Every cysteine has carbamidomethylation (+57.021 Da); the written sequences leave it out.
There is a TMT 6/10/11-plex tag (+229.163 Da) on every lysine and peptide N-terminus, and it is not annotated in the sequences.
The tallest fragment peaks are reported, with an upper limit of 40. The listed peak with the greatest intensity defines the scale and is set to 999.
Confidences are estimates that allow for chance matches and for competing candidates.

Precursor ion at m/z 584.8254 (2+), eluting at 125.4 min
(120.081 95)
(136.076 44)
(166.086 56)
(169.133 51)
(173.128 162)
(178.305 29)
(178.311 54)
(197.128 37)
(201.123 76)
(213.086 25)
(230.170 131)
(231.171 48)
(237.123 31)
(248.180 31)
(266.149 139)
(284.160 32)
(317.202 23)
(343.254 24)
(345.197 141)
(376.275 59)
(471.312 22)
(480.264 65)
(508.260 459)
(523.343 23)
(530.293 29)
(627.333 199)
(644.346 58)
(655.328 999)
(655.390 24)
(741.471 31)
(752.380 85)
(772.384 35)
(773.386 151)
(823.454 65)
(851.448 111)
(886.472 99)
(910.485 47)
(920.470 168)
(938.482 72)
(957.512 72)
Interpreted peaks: y2 = 231.171; b1 = 345.197; b2 = 508.260; b3 = 655.328; b4 = 752.380; b5 = 851.448; b6 = 938.482; b6-H2O = 920.470; a1 = 317.202; a2 = 480.264; a3 = 627.333; a5 = 823.454; a6 = 910.485; int PV-CO = 169.133; int SL-CO = 173.128; int PV = 197.128; int SL = 201.123; int PVS-H2O = 266.149; int PVS = 284.160; imm F = 120.081; imm Y = 136.076; cleaved tag = 230.170
Candidate sequences: {"DYFPVSLV": "99%"}
Mods: only the fixed ones; Calculated mass: 1167.6379 Da; Intensity explained: 79%; Cleavages seen: 6 of 7; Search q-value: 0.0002; Organism: Mus musculus; Specificity: one end was not made by the enzyme; Order taken from the database: L7-V8

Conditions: Taxonomy: Mus musculus. Experimental condition: material: jejunal tissue. The sample was digested using trypsin. Instrument: Orbitrap Fusion Lumos (fragmentation by HCD).